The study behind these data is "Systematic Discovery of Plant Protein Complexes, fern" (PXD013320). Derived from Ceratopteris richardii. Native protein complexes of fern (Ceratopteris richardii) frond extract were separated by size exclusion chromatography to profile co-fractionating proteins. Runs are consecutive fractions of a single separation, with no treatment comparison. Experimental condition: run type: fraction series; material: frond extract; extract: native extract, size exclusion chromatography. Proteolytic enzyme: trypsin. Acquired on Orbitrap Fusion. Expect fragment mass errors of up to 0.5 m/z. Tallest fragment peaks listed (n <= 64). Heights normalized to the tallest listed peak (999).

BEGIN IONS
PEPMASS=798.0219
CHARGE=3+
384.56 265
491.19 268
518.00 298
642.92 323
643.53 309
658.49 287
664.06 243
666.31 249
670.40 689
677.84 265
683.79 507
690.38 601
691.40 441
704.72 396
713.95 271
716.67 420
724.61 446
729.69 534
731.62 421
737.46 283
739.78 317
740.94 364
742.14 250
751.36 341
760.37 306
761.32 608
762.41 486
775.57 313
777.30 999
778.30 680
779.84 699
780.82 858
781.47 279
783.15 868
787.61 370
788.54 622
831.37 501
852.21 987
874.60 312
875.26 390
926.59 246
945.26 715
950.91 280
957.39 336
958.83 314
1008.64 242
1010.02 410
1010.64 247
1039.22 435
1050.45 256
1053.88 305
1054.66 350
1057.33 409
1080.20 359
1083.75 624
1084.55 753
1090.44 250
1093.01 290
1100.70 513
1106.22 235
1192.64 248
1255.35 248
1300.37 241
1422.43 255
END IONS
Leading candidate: AHPESPAFSEFDWNSGEESIR [strong, 90%]
Share of listed intensity explained: 18% | Bonds covered: 6 of 20 | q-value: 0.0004 | Protein: MBD domain-containing protein (KP509_14G023800, A0A8T2T6B2) | Organism: Ceratopteris richardii | Measured neutral mass: 2391.044 Da
Peak identities: 777.30 = y7+ | 1192.64 = y10+ | 670.40 = y11++ | 658.49 = b12++ | 751.36 = b13++ | 945.26 = b17++ | 690.38 = y6+ or b7+ | 852.21 = y14++ or b15++